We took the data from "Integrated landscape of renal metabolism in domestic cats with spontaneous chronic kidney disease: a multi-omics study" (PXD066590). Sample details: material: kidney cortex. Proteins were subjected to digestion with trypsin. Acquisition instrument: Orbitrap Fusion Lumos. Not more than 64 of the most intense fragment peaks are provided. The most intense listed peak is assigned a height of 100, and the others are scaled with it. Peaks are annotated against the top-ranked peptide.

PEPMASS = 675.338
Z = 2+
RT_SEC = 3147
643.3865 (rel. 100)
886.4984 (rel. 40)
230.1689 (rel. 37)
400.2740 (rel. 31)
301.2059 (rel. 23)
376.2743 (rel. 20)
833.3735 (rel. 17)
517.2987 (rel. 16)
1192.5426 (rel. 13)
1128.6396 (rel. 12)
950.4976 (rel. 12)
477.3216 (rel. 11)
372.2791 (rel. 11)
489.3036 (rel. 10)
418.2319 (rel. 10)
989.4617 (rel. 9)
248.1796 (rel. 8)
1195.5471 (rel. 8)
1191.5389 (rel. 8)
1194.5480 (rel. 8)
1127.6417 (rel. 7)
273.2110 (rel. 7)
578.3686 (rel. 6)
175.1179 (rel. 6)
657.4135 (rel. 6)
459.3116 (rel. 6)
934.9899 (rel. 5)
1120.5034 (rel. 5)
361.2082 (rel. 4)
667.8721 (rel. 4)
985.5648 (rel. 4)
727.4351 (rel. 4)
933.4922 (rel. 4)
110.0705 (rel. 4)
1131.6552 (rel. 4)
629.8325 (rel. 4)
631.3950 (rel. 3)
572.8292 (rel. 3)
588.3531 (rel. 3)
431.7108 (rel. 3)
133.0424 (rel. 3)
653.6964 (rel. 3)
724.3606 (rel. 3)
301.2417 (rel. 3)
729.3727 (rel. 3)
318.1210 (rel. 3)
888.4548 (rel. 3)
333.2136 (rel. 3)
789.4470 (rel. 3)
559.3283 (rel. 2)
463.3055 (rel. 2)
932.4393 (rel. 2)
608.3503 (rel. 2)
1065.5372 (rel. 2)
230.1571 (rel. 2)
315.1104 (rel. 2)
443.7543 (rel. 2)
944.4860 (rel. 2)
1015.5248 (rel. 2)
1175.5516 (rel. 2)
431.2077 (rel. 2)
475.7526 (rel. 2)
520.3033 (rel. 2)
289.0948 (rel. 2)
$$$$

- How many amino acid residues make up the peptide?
  10 residues long.

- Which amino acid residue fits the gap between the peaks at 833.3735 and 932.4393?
  A gap of 99.0658 fits valine (V), residue mass 99.0684.

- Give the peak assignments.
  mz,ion
230.1689,tag ion
833.3735,y7+
517.2987,b3+
489.3036,a3+
418.2319,b2+
989.4617,y9+
175.1179,y1+
361.2082,b1+
727.4351,b5+
133.0424,imm. C(cam)
318.1210,y2-NH3+
333.2136,a1+
932.4393,y8+
944.4860,b7+
1015.5248,b8+
1175.5516,b9+

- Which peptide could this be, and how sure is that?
  [TMT6plex]-MGVPIC[Carbamidomethyl]GAC[Carbamidomethyl]R (99%)

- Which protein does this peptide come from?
  LIM zinc finger domain containing 2 (LIMS2, A0ABI7YP24), residues 319 to 328; number of other genes with the same peptide: 1.

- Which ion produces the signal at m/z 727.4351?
  mz=727.4351; ion=b5+; description=the first 5 residues (MGVPI), charge 1+

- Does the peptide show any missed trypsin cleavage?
  Zero.